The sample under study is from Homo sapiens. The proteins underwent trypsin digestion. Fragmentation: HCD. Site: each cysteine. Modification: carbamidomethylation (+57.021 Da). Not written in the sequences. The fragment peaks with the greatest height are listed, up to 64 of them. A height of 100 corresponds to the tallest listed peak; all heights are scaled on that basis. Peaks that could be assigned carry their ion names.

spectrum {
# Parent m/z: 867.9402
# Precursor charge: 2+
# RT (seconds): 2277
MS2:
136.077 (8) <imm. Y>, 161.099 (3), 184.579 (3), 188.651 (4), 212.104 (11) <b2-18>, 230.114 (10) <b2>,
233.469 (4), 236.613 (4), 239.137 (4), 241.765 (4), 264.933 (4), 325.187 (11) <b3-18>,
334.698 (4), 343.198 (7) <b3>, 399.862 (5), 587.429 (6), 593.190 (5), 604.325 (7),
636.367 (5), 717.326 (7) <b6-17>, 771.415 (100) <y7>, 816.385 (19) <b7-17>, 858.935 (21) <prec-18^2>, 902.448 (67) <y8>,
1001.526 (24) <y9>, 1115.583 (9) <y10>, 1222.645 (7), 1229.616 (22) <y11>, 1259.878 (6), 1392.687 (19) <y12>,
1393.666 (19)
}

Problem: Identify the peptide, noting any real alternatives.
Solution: QTIYNNVMPANSNLR
Probability correct: 99%
Close rivals: none

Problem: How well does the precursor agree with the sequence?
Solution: We calculate m/z 867.9332, so the error is +8.0 ppm.